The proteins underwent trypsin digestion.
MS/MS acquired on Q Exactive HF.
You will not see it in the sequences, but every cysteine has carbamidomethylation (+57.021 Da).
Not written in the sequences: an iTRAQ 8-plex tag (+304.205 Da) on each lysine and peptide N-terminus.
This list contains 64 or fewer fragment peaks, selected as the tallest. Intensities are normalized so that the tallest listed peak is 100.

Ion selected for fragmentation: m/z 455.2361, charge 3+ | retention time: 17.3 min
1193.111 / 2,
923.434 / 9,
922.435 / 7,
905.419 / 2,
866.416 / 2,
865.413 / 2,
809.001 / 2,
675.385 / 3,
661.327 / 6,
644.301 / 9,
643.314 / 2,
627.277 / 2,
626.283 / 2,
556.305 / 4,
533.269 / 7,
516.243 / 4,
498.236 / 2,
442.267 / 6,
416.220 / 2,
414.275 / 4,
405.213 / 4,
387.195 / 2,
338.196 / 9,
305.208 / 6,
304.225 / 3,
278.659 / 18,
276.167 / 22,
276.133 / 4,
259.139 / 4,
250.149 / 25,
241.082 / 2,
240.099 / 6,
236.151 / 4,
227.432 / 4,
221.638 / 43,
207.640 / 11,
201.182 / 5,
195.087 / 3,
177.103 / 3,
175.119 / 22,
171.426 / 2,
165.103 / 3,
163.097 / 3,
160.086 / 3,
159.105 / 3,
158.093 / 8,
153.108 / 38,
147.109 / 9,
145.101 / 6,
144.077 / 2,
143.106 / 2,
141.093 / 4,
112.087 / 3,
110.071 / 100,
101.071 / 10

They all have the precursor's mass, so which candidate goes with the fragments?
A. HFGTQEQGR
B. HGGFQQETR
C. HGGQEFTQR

Selected: B, HGGFQQETR. The b and y ion matches total 4 for A, 13 for B and 8 for C.

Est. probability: 99%
Annotation: imm Q = 101.07 | imm H = 110.07 | imm R-17 = 112.09 | y1-17 = 158.09 | y1 = 175.12 | b1^2 = 221.64 | b2^2 = 250.15 | y2-17 = 259.14 | internal-FQ = 276.13 | y2 = 276.17 | b3^2 = 278.66 | y3-18 = 387.20 | y3 = 405.21 | a1 = 414.28 | b5^2 = 416.22 | b1 = 442.27 | y4-17 = 516.24 | y4 = 533.27 | b3 = 556.31 | y5-18 = 643.31 | y5-17 = 644.30 | y5 = 661.33 | y7 = 865.41 | y8-17 = 905.42 | y8 = 922.44